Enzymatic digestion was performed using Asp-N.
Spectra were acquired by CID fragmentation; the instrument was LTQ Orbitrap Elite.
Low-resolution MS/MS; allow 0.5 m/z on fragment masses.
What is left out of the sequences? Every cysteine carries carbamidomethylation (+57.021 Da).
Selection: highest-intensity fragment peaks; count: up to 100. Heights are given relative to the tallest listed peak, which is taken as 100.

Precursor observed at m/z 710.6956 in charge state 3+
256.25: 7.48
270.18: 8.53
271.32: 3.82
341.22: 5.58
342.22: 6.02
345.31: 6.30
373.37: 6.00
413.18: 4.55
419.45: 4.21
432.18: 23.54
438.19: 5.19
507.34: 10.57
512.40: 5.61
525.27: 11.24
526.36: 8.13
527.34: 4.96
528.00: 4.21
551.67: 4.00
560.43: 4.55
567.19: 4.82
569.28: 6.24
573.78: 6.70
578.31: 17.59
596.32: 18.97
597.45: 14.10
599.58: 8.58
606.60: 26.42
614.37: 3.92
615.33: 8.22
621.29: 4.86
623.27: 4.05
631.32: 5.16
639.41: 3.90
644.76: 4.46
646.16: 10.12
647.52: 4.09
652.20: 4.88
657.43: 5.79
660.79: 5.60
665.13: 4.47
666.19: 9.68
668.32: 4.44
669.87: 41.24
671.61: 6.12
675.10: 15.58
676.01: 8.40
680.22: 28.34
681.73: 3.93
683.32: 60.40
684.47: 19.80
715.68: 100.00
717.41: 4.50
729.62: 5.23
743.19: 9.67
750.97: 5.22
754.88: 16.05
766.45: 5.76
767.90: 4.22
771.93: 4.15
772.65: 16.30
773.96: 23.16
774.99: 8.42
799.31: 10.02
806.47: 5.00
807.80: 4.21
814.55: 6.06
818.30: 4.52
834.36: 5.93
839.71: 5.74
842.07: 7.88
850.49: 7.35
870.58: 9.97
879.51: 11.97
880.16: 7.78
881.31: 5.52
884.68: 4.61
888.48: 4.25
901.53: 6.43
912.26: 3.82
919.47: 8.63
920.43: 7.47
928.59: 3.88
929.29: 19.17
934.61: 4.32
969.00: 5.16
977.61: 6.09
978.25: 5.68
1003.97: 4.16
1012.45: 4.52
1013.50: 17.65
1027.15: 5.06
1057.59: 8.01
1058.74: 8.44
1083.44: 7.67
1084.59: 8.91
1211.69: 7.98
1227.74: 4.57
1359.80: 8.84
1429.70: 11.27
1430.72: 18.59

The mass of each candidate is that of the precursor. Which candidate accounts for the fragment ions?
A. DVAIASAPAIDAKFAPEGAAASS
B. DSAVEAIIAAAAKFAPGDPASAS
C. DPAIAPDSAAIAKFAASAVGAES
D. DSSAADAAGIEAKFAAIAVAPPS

Candidate B: DSAVEAIIAAAAKFAPGDPASAS.

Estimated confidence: 0.98
Interpreted peaks: 432.18 y5 | 606.60 b13++ | 666.19 y15++ | 668.32 b7-H2O | 680.22 b14++ | 683.32 y8-H2O | 684.47 y8-H2O iso1 | 715.68 b15++ | 754.88 b16-H2O++ | 799.31 b8 | 870.58 b9 or y19-H2O++ | 879.51 y19++ | 919.47 y10 | 929.29 y20++ | 977.61 b21++ | 1012.45 b11 | 1013.50 b22++ | 1083.44 b12 | 1211.69 b13 | 1429.70 b15